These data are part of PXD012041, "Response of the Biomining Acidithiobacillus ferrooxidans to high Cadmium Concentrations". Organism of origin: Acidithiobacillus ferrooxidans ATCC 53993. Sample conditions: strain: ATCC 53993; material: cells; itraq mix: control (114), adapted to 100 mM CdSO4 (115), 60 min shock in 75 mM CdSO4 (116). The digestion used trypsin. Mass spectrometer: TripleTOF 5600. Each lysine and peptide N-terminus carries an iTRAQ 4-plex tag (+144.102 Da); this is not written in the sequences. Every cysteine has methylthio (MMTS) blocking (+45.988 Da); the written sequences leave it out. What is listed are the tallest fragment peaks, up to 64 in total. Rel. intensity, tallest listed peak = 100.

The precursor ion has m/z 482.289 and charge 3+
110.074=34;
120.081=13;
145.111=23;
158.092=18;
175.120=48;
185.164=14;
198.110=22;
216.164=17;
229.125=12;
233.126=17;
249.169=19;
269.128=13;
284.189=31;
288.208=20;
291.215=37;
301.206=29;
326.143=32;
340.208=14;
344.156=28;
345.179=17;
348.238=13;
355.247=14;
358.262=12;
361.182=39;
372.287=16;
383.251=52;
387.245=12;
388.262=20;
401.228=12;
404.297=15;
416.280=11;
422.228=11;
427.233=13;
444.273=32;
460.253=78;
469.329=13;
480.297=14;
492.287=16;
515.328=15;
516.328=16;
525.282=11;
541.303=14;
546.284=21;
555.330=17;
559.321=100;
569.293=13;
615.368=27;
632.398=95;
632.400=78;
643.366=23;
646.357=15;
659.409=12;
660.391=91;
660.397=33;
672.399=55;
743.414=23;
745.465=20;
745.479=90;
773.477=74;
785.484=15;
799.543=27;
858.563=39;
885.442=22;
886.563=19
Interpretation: RVPYLLVVGER (confidence 99%)
Calculated monoisotopic mass: 1443.8684 Da | Protein match: Threonine--tRNA ligase (thrS, B5EN57) | Residues: 590-600
Ions assigned:
mz,ion
175.12,y(1)
361.18,y(3)
460.25,y(4)
559.32,y(5)
672.40,y(6)
785.48,y(7)
301.21,b(1)
249.17,b(3)++
660.40,b(4)
773.48,b(5)
387.25,b(5)++
886.56,b(6)
158.09,y(1)-NH3
344.16,y(3)-NH3
541.30,y(5)-H2O
383.25,b(2)-NH3
480.30,b(3)-NH3
643.37,b(4)-NH3
372.29,a(2)
469.33,a(3)
632.40,a(4)
745.48,a(5)
858.56,a(6)
145.11,cleaved tag